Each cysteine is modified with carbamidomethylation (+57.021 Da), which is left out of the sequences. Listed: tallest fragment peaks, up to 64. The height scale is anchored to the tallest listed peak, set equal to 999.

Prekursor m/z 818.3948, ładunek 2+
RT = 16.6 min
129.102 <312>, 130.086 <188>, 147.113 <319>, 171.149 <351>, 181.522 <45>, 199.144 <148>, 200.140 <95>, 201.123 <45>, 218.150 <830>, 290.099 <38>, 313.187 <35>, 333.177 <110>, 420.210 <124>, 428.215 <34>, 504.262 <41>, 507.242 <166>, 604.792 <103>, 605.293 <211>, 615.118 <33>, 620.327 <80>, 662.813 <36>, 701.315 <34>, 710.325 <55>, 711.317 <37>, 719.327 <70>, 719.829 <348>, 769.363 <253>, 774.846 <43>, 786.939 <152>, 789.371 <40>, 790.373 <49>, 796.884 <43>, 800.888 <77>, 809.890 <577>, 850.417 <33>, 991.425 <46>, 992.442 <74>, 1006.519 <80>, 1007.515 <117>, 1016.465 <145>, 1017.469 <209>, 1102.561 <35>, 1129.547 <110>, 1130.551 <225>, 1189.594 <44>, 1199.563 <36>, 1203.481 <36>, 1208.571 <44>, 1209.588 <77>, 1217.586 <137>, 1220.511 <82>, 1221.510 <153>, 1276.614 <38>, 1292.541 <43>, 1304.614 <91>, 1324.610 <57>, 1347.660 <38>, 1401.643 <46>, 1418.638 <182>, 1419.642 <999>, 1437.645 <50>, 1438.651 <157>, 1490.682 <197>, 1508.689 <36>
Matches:
  VVNDSDRTELSSDAK: almost certain
Modifications: none
Chemical formula: C65H110N20O29
Calculated monoisotopic mass: 1634.7748 Da
Share of listed intensity explained: 62%
Bonds covered: 11 of 14
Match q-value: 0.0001
Precursor neutral mass: 1634.775 Da
Residues whose order the peaks leave open: S5-D6, T8-E9
Peak labels: y1-18 (129.102), y1-17 (130.086), y1 (147.113), a2 (171.149), b2 (199.144), y2-18 (200.140), y2-17 (201.123), y2 (218.150), int SSD (290.099), b3 (313.187), y3 (333.177), y4 (420.210), b4 (428.215), y5 (507.242), y11^2 (604.792), y6 (620.327), b13-17^2 (701.315), y13-18^2 (710.325), y13^2 (719.327), parent-17^2 (809.890), y8 (850.417), y9 (1006.519), b9 (1016.465), b10 (1129.547), b11-17 (1199.563), y11 (1208.571), b13 (1418.638), y13-18 (1419.642), y13 (1437.645)

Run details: Species sampled: Lathyrus oleraceus. Recorded for this sample: material: chloroplast membrane fraction; extract: sucrose gradient membrane fraction, in-gel tryptic digest. Proteolysis: trypsin. The instrument used was Orbitrap Eclipse.